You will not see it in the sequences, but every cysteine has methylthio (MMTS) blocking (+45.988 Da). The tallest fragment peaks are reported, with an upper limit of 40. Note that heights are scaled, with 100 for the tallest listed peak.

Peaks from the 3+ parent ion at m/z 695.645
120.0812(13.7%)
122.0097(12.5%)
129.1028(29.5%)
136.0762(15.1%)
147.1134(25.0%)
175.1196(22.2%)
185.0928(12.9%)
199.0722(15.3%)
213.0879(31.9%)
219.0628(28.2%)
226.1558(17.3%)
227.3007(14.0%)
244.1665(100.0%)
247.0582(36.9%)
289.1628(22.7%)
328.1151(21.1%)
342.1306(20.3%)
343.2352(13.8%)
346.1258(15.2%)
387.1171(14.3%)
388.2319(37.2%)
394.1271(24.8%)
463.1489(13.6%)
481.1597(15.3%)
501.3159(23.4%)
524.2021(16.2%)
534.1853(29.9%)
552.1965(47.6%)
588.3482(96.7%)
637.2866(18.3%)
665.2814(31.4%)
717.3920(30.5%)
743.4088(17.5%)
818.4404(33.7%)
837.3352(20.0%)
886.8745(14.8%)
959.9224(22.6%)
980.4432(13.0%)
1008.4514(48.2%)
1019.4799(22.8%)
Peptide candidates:
1. DTEIAMGGYQPHYSWAMK (0.60)
Observed mass: 2083.913 Da
Fragment ions: 147.11 is y1, 1019.48 is y8, 346.13 is b3, 129.10 is y1-H2O, 199.07 is b2-H2O, 328.12 is b3-H2O, 136.08 is immonium Y

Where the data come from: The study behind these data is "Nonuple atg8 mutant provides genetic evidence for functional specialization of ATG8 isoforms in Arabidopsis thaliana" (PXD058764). organism=Arabidopsis thaliana. Sample conditions: strain: Col-0; material: seedlings, 7-day-old; extract: streptavidin pull-down of biotinylated proteins, on-bead trypsin digest. The protein sample was treated with trypsin for digestion. Which instrument and fragmentation? Orbitrap Exploris 480 and HCD.